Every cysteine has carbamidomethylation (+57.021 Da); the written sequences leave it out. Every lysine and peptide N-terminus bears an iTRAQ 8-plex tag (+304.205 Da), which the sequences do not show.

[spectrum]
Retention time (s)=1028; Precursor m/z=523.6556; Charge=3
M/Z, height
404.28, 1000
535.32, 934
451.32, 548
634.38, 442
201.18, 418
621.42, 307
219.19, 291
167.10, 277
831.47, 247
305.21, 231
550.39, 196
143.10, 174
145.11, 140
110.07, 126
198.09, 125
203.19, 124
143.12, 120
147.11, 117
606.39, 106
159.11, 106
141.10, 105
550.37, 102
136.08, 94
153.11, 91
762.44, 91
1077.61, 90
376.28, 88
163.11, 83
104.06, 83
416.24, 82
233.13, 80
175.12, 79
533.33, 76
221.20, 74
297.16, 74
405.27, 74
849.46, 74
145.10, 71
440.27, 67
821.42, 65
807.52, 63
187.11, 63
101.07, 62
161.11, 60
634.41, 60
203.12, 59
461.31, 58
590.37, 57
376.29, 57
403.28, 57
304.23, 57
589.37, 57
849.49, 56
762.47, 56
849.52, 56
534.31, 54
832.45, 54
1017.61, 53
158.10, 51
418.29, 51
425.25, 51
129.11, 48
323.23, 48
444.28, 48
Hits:
- VMVQSVAVK: high, 99%
Matched intensity: 50%; Source protein: Dolichyl-diphosphooligosaccharide--protein glycosyltransferase subunit 1 (Ahy_A08g037775, A0A445BRX5); Residues: 168-176; Species: Arachis hypogaea; Neutral mass: 1567.945 Da; Residues the ladder does not order: none
Assigned peaks:
imm M	104.06
whole tag	305.21
a1	376.29
b1	404.28
y1	451.32
b2	535.32
y2	550.39
a3	606.39
y3	621.42
b3	634.38
b4	762.44
y5	807.52
b5-H2O	831.47
b5-NH3	832.45
b5	849.49
y7-NH3	1017.61

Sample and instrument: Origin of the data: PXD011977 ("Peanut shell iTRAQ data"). Taxon: Arachis hypogaea. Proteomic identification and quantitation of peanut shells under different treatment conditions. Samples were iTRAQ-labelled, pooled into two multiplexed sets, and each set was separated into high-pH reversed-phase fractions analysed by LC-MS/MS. Cleavage enzyme: trypsin. Spectra were acquired on TripleTOF 5600.